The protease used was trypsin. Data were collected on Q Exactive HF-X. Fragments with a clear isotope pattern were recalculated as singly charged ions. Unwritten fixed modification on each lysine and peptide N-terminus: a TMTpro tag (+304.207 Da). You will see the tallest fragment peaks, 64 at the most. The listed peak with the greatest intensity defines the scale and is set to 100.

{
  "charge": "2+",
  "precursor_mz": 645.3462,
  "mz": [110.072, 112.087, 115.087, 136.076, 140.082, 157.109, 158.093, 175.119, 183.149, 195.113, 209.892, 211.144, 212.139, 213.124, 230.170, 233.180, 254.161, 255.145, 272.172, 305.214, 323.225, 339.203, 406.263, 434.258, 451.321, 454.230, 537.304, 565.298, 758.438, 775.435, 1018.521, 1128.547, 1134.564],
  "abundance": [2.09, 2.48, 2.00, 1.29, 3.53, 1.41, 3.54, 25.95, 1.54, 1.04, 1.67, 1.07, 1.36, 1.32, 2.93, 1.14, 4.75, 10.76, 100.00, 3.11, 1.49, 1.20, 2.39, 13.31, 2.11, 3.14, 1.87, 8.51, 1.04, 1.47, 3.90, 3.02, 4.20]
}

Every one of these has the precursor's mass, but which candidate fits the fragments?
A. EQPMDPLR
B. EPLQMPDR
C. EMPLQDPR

EMPLQDPR, choice C. A count of matched b and y ions gives 2 for A, 2 for B and 6 for C.

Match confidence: secure, 98%
Ion assignments:
ion	m/z
y1+	175.119
y2+	272.172
b1+	434.258
b2+	565.298
b4+	775.435
b6+	1018.521
y1-H2O+	157.109
y1-NH3+	158.093
y2-H2O+	254.161
y2-NH3+	255.145
a1+	406.263
a2+	537.304
int(PL-CO)	183.149
int(PL)	211.144
int(PLQ)	339.203
int(PLQD)	454.230
Imm-R-NH3	112.087
intact tag	305.214